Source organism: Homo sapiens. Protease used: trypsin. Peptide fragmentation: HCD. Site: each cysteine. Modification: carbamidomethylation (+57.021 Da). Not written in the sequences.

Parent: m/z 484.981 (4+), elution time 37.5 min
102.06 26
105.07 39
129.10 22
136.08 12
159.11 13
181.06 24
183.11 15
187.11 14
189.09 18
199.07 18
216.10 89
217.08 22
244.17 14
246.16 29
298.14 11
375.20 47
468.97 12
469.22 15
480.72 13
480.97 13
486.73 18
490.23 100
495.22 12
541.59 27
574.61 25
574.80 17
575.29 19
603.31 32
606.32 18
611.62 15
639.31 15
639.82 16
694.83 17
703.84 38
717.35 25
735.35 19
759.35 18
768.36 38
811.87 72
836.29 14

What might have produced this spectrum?
SQVSEEEGKEVESDKEK
Certainty: secure

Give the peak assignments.
b2 = 216.10, y14^2 = 811.87, y13^2 = 768.36, y12^2 = 703.84, y14^3 = 541.59, imm E = 102.06, y15^3 = 574.61, internal-SE = 217.08, y1-18 = 129.10, y6 = 735.35, b2-17 = 199.07, internal-SE-28 = 189.09, y13-18^2 = 759.35, y12-18^2 = 694.83, y10^2 = 574.80, y11^2 13C = 639.82, y11^2 = 639.31, internal-VS = 187.11, p-17^4 13C = 480.97, p-17^4 = 480.72, internal-VS-28 = 159.11, b3-17 = 298.14

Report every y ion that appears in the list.
y6, y10, y11, y12, y13, y14 and y15.

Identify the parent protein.
Protein 4.1 (EPB41, P11171), residues 92 to 108.

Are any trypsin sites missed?
2 missed: after K9 and K15.